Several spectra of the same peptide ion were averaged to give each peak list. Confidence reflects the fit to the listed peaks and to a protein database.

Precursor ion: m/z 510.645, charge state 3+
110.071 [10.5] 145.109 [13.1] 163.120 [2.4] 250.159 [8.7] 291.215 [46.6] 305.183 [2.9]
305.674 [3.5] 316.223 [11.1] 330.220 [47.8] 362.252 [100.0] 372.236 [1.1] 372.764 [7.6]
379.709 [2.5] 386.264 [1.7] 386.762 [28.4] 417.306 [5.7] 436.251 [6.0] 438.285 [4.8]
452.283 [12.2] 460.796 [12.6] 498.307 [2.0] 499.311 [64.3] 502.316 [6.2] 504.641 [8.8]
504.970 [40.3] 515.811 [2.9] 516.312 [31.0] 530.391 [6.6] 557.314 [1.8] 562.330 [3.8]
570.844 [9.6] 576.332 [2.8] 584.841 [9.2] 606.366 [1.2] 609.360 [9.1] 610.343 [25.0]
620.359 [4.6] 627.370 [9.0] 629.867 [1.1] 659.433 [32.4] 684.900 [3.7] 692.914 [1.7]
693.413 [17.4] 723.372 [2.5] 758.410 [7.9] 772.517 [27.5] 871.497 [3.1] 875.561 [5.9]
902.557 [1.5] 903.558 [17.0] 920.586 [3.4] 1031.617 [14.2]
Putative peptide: (+144.10)-K(+144.10)IELMQHAK(+144.10), probability 0.99
Modifications: an iTRAQ 4-plex tag on the N-terminus, an iTRAQ 4-plex tag on K1 and an iTRAQ 4-plex tag on K9; Formula: C60[13C]9H120N17[15N]3O16S; Calculated mass: 1528.9125 Da; Cleavages seen: 8 of 8; Protein: Large ribosomal subunit protein eL43 (RPL37A, O96184); Residues: 28-36; Species: Plasmodium falciparum; Order not shown by the fragments: none
Assigned peaks: 110.071 = H immonium; 145.109 = whole tag; 250.159 = y3 2+; 291.215 = y1; 305.674 = y4-NH3 2+; 330.220 = b3 2+; 362.252 = y2; 379.709 = y5 2+; 386.762 = b4 2+; 417.306 = b1; 436.251 = y6 2+; 452.283 = b5 2+; 499.311 = y3; 504.641 = precursor-H2O 3+; 504.970 = precursor-NH3 3+; 516.312 = b6 2+; 530.391 = b2; 557.314 = y8 2+; 576.332 = b7-NH3 2+; 584.841 = b7 2+; 609.360 = y4-H2O; 610.343 = y4-NH3; 620.359 = b8 2+; 627.370 = y4; 659.433 = b3; 758.410 = y5; 772.517 = b4; 871.497 = y6; 875.561 = a5; 903.558 = b5; 1031.617 = b6

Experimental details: Organism of origin: Plasmodium falciparum. MS/MS fragmentation: HCD.